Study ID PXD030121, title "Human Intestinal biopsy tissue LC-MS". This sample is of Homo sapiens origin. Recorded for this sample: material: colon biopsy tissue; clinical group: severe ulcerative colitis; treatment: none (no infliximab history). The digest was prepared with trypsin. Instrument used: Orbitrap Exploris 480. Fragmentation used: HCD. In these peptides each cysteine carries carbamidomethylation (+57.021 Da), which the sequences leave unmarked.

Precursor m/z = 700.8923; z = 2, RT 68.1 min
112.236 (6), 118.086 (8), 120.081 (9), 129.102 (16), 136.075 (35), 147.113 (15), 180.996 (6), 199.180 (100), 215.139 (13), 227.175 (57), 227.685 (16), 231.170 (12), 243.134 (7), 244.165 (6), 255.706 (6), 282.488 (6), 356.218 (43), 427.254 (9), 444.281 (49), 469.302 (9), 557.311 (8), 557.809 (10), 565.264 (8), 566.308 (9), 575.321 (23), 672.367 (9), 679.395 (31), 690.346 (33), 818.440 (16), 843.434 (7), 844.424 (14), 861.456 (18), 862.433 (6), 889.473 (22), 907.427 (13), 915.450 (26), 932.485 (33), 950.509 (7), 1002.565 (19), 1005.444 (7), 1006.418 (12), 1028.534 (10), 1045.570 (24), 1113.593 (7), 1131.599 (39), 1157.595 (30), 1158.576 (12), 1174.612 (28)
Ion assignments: 147.113: y1 +K, 444.281: y4 +PSL, 575.321: y5 +M, 690.346: y6 +D, 861.456: y7 +K(carb), 932.485: y8 +A, 1045.570: y9 +L, 1174.612: y10 +E, 227.175: b2 +LI, 356.218: b3 +E, 469.302: b4 +L, 129.102: y1-H2O, 427.254: y4-NH3, 557.311: y5-H2O, 843.434: y7-H2O, 844.424: y7-NH3, 1028.534: y9-NH3, 1157.595: y10-NH3, 199.180: a2, 215.139: IE-CO internal, 243.134: IE internal
Candidate: LIELAK(carb)DMPSLK
Estimated confidence: high
Could also be: n/a
Molecular formula: C62H109N15O19S; Calculated monoisotopic mass: 1399.7745 Da; Share of listed intensity explained: 60%; Bond coverage: 8 of 11; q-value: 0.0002; Taxon: Homo sapiens; Measured neutral mass: 1399.770 Da